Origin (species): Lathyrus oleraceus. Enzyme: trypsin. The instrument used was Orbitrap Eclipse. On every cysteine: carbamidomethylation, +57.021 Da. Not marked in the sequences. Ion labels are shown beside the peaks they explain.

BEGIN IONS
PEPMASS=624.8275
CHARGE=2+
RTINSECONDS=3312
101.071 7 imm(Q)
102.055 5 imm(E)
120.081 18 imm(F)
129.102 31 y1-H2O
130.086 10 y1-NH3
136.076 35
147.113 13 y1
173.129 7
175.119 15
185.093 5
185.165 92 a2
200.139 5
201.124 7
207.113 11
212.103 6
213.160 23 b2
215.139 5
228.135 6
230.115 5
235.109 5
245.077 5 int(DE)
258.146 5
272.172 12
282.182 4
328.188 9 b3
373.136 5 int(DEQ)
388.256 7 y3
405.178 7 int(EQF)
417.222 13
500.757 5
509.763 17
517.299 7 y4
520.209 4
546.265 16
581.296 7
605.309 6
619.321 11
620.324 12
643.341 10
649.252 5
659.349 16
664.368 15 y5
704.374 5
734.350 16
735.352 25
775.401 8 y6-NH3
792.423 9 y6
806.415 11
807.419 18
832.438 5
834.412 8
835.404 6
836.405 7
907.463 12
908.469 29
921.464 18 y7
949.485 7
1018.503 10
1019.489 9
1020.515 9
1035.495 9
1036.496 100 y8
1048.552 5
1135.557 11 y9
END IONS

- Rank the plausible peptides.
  {"LVDEQFEQLK": "99%"}
Probably co-isolated: AKEISNPLSTGAVLCGQK (3+, m/z 625.00): b2 200.139, y5 605.309, b6 643.341, y6 704.374, y8 832.438, y10 1020.515